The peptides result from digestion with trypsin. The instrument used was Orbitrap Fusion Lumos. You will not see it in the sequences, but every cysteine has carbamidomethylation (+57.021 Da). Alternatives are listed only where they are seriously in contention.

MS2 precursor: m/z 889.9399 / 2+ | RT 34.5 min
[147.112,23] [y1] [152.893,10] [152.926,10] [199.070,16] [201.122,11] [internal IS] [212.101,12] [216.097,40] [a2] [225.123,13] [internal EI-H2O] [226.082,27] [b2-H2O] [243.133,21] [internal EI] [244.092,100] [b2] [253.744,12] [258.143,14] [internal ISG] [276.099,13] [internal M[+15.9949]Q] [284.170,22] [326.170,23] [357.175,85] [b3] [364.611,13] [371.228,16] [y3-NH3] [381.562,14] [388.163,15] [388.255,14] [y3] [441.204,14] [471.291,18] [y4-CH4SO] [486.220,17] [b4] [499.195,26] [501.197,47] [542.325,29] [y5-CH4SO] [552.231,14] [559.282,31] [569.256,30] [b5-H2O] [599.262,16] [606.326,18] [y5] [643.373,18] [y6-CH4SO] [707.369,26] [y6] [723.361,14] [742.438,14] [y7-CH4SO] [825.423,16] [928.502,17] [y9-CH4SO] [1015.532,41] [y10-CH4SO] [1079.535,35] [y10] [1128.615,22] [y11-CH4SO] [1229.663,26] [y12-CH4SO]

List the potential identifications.
NEIETISGEVTAM[+15.9949]QIK 99%

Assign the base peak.
The m/z 244.092 peak is b2, meaning the first 2 residues (NE), charge 1+.

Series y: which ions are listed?
y1, y3, y5, y6 and y10.